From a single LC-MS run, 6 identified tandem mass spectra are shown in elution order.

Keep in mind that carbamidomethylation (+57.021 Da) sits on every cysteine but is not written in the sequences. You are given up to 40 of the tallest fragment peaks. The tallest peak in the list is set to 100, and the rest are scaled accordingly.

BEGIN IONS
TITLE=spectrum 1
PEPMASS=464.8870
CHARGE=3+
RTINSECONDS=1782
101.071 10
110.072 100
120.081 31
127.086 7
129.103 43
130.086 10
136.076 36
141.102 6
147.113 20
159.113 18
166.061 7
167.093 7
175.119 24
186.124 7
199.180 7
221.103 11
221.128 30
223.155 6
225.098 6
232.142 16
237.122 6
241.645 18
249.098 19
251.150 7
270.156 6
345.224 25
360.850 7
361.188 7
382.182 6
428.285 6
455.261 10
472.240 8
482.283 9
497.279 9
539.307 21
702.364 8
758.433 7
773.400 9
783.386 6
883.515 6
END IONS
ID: TFHSM[Oxidation]AYGHIGR
ID confidence: 0.99
Calculated mass: 1391.6405 Da
Cleavages seen: 8 of 11
Stretches of unproven order: T1-F2, H3-M5
Explained peaks:
- 110.072: H immonium
- 120.081: F immonium
- 136.076: Y immonium
- 175.119: y1
- 221.128: a2
- 223.155: internal HI-CO
- 225.098: internal HS
- 232.142: y2
- 241.645: y4(2+)
- 251.150: internal HI
- 270.156: y5(2+)
- 345.224: y3
- 382.182: y10(3+)
- 482.283: y4
- 539.307: y5
- 702.364: y6
- 773.400: y7

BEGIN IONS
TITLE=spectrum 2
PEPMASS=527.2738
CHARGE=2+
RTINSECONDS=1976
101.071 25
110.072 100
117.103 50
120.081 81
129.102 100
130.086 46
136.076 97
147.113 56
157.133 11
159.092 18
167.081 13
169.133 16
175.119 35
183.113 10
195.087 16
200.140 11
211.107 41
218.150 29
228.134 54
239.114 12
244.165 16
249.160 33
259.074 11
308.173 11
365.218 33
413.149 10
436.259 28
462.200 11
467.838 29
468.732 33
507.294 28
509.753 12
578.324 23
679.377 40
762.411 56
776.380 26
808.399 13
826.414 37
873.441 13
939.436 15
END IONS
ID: VQM[Oxidation]TAAAFAK
ID confidence: 0.99
Calculated mass: 1052.5325 Da
Cleavages seen: 8 of 9
Stretches of unproven order: V1-Q2
Explained peaks:
- 101.071: Q immonium
- 120.081: F immonium
- 129.102: y1-H2O
- 130.086: y1-NH3
- 147.113: y1
- 200.140: a2
- 211.107: b2-NH3
- 218.150: y2
- 228.134: b2
- 365.218: y3
- 436.259: y4
- 468.732: y9-H2O(2+)
- 507.294: y5
- 578.324: y6
- 679.377: y7
- 762.411: y8-CH4SO
- 808.399: y8-H2O
- 826.414: y8

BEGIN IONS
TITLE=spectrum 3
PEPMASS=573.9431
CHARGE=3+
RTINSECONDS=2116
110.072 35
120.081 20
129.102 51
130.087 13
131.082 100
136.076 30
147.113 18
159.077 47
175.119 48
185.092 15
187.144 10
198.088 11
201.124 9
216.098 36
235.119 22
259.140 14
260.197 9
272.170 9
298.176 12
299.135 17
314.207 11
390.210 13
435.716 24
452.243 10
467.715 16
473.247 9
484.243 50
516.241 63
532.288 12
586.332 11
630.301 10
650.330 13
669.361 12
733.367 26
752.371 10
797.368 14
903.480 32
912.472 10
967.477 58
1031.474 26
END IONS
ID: SATNTTLPHM[Oxidation]LM[Oxidation]SQR
ID confidence: 0.99
Calculated mass: 1718.8080 Da
Cleavages seen: 7 of 14
Stretches of unproven order: S1-A2, T3-L7, L11-M12, S13-Q14
Explained peaks:
- 110.072: H immonium
- 131.082: a2
- 159.077: b2
- 175.119: y1
- 390.210: y3
- 435.716: y7-CH4SO(2+)
- 467.715: y7(2+)
- 473.247: y4-CH4SO
- 484.243: y8-CH4SO(2+)
- 516.241: y8(2+)
- 586.332: y5-CH4SO
- 650.330: y5
- 733.367: y6-CH4SO
- 797.368: y6
- 967.477: y8-CH4SO
- 1031.474: y8

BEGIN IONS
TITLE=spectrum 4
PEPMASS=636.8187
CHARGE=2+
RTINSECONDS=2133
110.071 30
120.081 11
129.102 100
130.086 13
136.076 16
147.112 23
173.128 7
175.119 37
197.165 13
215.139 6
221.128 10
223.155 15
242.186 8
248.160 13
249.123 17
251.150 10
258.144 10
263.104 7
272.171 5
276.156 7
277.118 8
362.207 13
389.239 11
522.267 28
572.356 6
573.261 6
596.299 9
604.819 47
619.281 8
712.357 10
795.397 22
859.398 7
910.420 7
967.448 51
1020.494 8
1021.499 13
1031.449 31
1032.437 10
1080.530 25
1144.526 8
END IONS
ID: KLGDM[Oxidation]SSYSIR
ID confidence: 0.99
Calculated mass: 1271.6180 Da
Cleavages seen: 5 of 10
Stretches of unproven order: G3-D4, S6-I10
Explained peaks:
- 136.076: Y immonium
- 175.119: y1
- 242.186: b2
- 604.819: parent-CH4SO(2+)
- 712.357: y6
- 795.397: y7-CH4SO
- 859.398: y7
- 967.448: y9-CH4SO
- 1031.449: y9
- 1080.530: y10-CH4SO
- 1144.526: y10

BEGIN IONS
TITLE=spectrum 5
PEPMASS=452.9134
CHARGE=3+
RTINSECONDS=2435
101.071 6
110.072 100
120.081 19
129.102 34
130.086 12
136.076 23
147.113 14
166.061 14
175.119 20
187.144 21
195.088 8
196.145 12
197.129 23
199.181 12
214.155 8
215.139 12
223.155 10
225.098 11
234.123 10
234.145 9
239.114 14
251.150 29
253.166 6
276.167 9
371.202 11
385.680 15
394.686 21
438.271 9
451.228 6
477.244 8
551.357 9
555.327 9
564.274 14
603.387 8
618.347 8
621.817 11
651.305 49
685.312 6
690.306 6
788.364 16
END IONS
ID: QLTLLHSSTNSR
ID confidence: 0.99
Calculated mass: 1355.7157 Da
Cleavages seen: 6 of 11
Stretches of unproven order: Q1-L4, T9-S11
Explained peaks:
- 101.071: a1
- 110.072: H immonium
- 175.119: y1
- 187.144: internal LT-CO
- 197.129: internal LT-H2O
- 214.155: a2
- 215.139: internal LT
- 223.155: internal LH-CO
- 225.098: internal HS
- 251.150: internal LH
- 385.680: y7-H2O(2+)
- 394.686: y7(2+)
- 438.271: b4-H2O
- 451.228: y8(2+)
- 477.244: y4
- 551.357: b5-H2O
- 564.274: y5
- 651.305: y6
- 788.364: y7

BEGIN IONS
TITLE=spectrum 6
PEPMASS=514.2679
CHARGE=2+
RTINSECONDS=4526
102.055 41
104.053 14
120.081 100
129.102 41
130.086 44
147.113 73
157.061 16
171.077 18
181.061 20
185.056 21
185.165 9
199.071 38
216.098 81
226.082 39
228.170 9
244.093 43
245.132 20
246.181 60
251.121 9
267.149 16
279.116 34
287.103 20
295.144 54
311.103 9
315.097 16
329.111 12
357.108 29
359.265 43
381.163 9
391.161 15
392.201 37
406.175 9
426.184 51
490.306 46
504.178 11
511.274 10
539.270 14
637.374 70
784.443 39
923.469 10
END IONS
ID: NEFFMLVK
ID confidence: 0.99
Calculated mass: 1026.5208 Da
Cleavages seen: 6 of 7
Stretches of unproven order: N1-E2
Explained peaks:
- 102.055: E immonium
- 104.053: M immonium
- 120.081: F immonium
- 129.102: y1-H2O
- 130.086: y1-NH3
- 147.113: y1
- 216.098: a2
- 226.082: b2-H2O
- 228.170: y2-H2O
- 244.093: b2
- 245.132: internal ML
- 246.181: y2
- 251.121: internal FM-CO
- 267.149: internal FF-CO
- 279.116: internal FM
- 295.144: internal FF
- 359.265: y3
- 391.161: b3
- 392.201: internal FML
- 426.184: internal FFM
- 490.306: y4
- 539.270: internal FFML
- 637.374: y5
- 784.443: y6

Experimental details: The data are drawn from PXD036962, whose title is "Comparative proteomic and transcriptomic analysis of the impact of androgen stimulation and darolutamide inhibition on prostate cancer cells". Taxon: Homo sapiens. Proteins were digested with trypsin. Peptides were fragmented with HCD and the spectra were recorded on Q Exactive Plus.